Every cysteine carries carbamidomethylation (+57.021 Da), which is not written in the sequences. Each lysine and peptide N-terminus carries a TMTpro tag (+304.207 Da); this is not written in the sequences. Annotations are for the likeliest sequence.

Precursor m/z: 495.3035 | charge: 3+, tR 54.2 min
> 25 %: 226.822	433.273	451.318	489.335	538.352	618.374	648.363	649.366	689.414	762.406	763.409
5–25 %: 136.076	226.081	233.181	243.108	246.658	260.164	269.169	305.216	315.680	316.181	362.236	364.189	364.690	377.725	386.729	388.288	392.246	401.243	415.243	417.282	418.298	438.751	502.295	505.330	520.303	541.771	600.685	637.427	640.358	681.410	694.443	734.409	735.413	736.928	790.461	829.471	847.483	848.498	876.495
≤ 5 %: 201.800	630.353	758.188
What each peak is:
305.216 cleaved tag
418.298 b1+
451.318 y1+
489.335 b2+
538.352 y2+
618.374 b3+
689.414 b4+
694.443 y4+
790.461 b5+
829.471 b6-H2O+
847.483 b6+
Peptide call: LAEATGVSK
Conf.: 99%
Mods: only the fixed ones
Calculated monoisotopic mass: 1482.8903 Da
Precursor error: -1.1 ppm
Matched intensity: 31%
Bond coverage: 8 of 8
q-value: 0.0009
Order taken from the database: none

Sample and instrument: Digested with trypsin. Mass spectrometer used: Orbitrap Fusion Lumos.